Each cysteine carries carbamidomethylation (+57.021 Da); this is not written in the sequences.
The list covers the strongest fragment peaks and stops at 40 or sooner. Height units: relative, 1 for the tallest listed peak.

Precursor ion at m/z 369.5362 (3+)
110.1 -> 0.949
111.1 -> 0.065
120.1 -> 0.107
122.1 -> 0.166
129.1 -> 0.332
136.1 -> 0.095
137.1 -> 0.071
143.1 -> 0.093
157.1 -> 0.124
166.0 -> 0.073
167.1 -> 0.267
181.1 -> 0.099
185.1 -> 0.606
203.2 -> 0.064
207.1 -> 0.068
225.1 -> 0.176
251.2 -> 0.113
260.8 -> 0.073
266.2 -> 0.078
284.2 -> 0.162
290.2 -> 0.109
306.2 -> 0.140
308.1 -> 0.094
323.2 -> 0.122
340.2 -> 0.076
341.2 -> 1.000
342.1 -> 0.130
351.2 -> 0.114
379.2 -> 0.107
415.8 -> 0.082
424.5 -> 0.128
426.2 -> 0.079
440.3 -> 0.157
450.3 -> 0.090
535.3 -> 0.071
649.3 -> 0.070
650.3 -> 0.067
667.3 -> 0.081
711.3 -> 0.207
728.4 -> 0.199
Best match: AGIHSSNVGVR[Label:13C(6)15N(4)]
How sure: confident
Mods: a heavy SILAC label on R11 | Chemical formula: C39[13C]6H77N13[15N]4O15 | Precursor error: -0.0 ppm | Bonds covered: 6 of 10 | Neutral mass: 1105.587 Da
Fragment assignments:
185.1 → y1
284.2 → y2
341.2 → y3
440.3 → y4
728.4 → y7
129.1 → b2
379.2 → b4
667.3 → b7
167.1 → y1-18
266.2 → y2-18
323.2 → y3-18
711.3 → y7-17
535.3 → b6-18
649.3 → b7-18
351.2 → a4
110.1 → imm(H)

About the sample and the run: In terms of species, the sample is from Homo sapiens. Acquisition was done on Orbitrap Fusion. The fragment scans are low resolution (about ±0.5 m/z).